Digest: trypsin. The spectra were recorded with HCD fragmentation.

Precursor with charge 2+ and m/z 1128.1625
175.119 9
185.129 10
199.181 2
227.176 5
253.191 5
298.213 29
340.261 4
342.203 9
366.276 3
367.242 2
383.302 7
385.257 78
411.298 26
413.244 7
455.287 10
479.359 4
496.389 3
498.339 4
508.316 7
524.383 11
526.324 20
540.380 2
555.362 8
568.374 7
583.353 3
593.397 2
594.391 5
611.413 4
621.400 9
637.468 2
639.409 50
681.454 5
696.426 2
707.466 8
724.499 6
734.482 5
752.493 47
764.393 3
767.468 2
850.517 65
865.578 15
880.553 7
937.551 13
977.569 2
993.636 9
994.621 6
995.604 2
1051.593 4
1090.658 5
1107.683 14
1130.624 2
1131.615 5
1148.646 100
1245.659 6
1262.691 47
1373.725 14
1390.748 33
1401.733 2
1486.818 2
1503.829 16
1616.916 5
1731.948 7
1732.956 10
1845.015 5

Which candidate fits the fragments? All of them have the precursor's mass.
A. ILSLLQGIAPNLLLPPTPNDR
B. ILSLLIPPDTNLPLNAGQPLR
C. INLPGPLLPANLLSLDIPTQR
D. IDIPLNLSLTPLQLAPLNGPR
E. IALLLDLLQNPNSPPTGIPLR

E

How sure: almost certain
Ion assignments: [(1148.65, "y11"), (385.26, "y3"), (850.52, "y8"), (639.41, "b6"), (1262.69, "y12"), (752.49, "b7"), (1390.75, "y13"), (298.21, "b3"), (411.30, "b4"), (1503.83, "y14"), (865.58, "b8"), (1373.73, "y13-NH3"), (1107.68, "b10"), (937.55, "y9"), (524.38, "b5"), (455.29, "int(LLLD)"), (185.13, "b2"), (1732.96, "y16 isotope"), (175.12, "y1"), (342.20, "int(LLD)"), (993.64, "b9"), (621.40, "b6-H2O"), (555.36, "y5"), (383.30, "a4"), (1731.95, "y16"), (1245.66, "y12-NH3"), (724.50, "a7"), (1090.66, "b10-NH3"), (1616.92, "y15"), (1131.62, "y11-NH3"), (1845.02, "y17"), (734.48, "b7-H2O"), (227.18, "int(LL)"), (498.34, "y4"), (1051.59, "y10"), (611.41, "a6"), (340.26, "int(LLL)"), (496.39, "a5"), (199.18, "int(LL-CO)"), (1486.82, "y14-NH3")]